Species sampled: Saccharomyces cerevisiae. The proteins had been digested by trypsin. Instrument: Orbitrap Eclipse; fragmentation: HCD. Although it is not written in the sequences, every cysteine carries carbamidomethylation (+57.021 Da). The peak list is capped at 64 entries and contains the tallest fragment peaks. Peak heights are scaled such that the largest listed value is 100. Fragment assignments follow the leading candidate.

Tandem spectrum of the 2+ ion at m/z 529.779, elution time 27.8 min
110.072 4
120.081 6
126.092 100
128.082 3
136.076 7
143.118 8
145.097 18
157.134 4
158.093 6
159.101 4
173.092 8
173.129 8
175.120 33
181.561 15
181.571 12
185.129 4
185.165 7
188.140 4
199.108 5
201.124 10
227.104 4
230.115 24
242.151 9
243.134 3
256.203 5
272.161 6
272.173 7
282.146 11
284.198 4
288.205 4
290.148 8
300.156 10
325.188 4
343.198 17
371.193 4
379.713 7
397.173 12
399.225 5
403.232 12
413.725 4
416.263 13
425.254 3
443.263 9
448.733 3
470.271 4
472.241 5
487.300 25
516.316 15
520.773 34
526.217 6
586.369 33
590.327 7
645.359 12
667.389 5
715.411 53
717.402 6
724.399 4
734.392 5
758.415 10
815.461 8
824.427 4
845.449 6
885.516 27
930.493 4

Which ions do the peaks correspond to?
- 175.12: y(1) +R
- 290.15: y(2) +D
- 403.23: y(3) +I
- 516.32: y(4) +L
- 645.36: y(5) +E
- 815.46: y(6) +K(ac)
- 930.49: y(7) +D
- 158.09: y(1)-NH3
- 397.17: b(3)-NH3
- 526.22: b(4)-NH3
- 520.77: prec-H2O^2
- 126.09: immonium K(ac)-NH3
- 143.12: immonium K(ac)

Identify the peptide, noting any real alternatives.
* QDK(ac)ELIDR | 99%

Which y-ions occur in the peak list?
y1, y2, y3, y4, y5, y6 and y7.

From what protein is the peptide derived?
Pre-mRNA-splicing factor URN1 (URN1, Q06525), residues 382 to 389.

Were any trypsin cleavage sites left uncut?
No site was missed.